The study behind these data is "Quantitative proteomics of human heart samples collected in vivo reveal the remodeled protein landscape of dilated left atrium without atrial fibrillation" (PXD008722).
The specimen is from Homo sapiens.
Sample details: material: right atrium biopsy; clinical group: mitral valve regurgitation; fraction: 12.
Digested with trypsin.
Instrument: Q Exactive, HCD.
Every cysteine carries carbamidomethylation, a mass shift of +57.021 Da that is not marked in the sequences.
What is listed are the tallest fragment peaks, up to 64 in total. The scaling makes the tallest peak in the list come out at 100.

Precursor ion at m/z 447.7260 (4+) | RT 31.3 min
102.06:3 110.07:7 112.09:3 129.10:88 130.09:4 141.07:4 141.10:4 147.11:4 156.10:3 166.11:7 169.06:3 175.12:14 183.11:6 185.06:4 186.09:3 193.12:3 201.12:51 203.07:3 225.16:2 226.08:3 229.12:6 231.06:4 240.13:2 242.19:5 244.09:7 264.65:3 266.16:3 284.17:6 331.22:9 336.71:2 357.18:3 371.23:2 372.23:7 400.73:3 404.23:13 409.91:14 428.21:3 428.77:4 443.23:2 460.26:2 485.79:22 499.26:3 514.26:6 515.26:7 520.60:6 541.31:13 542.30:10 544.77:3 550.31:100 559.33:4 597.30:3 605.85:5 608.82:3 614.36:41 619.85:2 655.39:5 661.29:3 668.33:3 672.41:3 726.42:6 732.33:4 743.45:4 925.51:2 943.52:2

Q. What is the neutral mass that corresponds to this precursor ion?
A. The m/z less the proton mass (1.00728), all multiplied by 4, is 1786.875 Da.

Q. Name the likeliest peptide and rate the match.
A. DLDDLKKEVAM[Oxidation]TEHK
P(correct): 99%
Competing matches: none

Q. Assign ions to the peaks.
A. immonium E 102.06, immonium H 110.07, y1-H2O 129.10, y1-NH3 130.09, y1 147.11, a2 201.12, b2 229.12, y2-H2O 266.16, y2 284.17, y4 514.26, y13+++ 520.60, y9++ 544.77, y5-CH4SO 597.30, y10++ 608.82, y5 661.29, y6-CH4SO 668.33, y6 732.33